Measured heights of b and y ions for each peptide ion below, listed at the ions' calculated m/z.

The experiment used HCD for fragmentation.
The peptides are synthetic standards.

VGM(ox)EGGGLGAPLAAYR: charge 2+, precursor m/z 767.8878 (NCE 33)
(157.097 60) [b2]
(175.119 110) [y1]
(304.133 160) [b3]
(338.182 120) [y2]
(409.219 140) [y3]
(433.175 70) [b4]
(480.257 130) [y4]
(490.197 20) [b5]
(547.218 10) [b6]
(593.341 30) [y5]
(604.240 30) [b7]
(689.843 10) [y14^2]
(690.393 770) [y6]
(717.324 30) [b8]
(761.430 210) [y7]
(774.345 10) [b9]
(818.452 1000) [y8]
(845.382 30) [b10]
(931.536 200) [y9]
(988.557 270) [y10]
(1045.579 340) [y11]
(1102.600 620) [y12]
(1231.643 320) [y13]

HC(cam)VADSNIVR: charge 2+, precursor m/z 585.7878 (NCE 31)
(175.119 150) [y1]
(274.187 30) [y2]
(298.097 770) [b2]
(387.271 10) [y3]
(397.165 140) [b3]
(468.202 50) [b4]
(501.314 20) [y4]
(517.258 50) [y9^2]
(583.229 110) [b5]
(588.346 430) [y5]
(703.373 150) [y6]
(774.410 630) [y7]
(784.304 50) [b7]
(873.479 1000) [y8]
(897.388 50) [b8]
(996.457 30) [b9]
(1033.510 950) [y9]

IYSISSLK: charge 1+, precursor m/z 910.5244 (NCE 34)
(147.113 280) [y1]
(260.197 190) [y2]
(277.155 490) [b2]
(347.229 460) [y3]
(364.187 820) [b3]
(434.261 1000) [y4]
(477.271 110) [b4]
(547.345 350) [y5]
(564.303 60) [b5]
(634.377 550) [y6]
(651.335 50) [b6]
(797.440 230) [y7]

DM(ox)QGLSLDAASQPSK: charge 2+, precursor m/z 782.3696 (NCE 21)
(147.113 40) [y1]
(234.145 30) [y2]
(263.070 280) [b2]
(331.198 1000) [y3]
(391.128 230) [b3]
(448.150 250) [b4]
(459.256 120) [y4]
(546.288 250) [y5]
(561.234 480) [b5]
(617.325 170) [y6]
(648.266 150) [b6]
(651.338 350) [y13^2]
(688.362 180) [y7]
(724.856 70) [y14^2]
(761.350 120) [b7]
(803.389 430) [y8]
(876.377 80) [b8]
(916.473 320) [y9]
(947.414 70) [b9]
(1003.505 870) [y10]
(1018.451 120) [b10]
(1105.483 60) [b11]
(1116.589 130) [y11]
(1173.611 300) [y12]
(1233.542 220) [b12]
(1301.670 160) [y13]
(1417.626 10) [b14]

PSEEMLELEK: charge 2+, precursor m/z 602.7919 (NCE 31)
(147.113 380) [y1]
(185.092 430) [b2]
(276.155 130) [y2]
(314.135 120) [b3]
(389.239 300) [y3]
(443.177 220) [b4]
(518.282 200) [y4]
(574.218 140) [b5]
(631.366 210) [y5]
(687.302 90) [b6]
(762.407 260) [y6]
(816.344 150) [b7]
(891.449 260) [y7]
(929.428 40) [b8]
(1020.492 410) [y8]
(1107.524 1000) [y9]

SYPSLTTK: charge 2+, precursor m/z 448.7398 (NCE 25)
(251.103 160) [b2]
(323.692 780) [y6^2]
(349.208 20) [y3]
(405.224 20) [y7^2]
(462.292 20) [y4]
(549.324 60) [y5]
(646.377 1000) [y6]

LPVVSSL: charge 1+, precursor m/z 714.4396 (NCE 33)
(211.144 660) [b2]
(219.134 150) [y2]
(306.166 80) [y3]
(310.213 1000) [b3]
(405.234 100) [y4]
(409.281 550) [b4]
(496.313 190) [b5]
(504.303 10) [y5]
(583.345 80) [b6]
(601.356 250) [y6]

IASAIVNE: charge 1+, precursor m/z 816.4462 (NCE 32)
(185.128 140) [b2]
(262.103 220) [y2]
(272.160 390) [b3]
(343.198 1000) [b4]
(361.172 80) [y3]
(456.282 310) [b5]
(555.350 80) [b6]

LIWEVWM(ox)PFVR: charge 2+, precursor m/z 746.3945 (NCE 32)
(175.119 150) [y1]
(227.175 250) [b2]
(274.187 30) [y2]
(413.255 160) [b3]
(426.215 20) [y6^2]
(475.749 20) [y7^2]
(518.309 780) [y4]
(542.297 270) [b4]
(633.310 40) [y9^2]
(641.366 50) [b5]
(665.344 370) [y5]
(827.445 20) [b6]
(851.423 1000) [y6]
(950.492 660) [y7]
(1079.534 430) [y8]
(1265.614 330) [y9]

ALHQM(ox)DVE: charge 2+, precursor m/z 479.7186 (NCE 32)
(148.060 600) [y1]
(185.128 30) [b2]
(247.129 50) [y2]
(299.144 90) [b5^2]
(322.187 220) [b3]
(356.658 480) [b6^2]
(450.246 190) [b4]
(597.281 190) [b5]
(712.308 1000) [b6]
(811.377 120) [b7]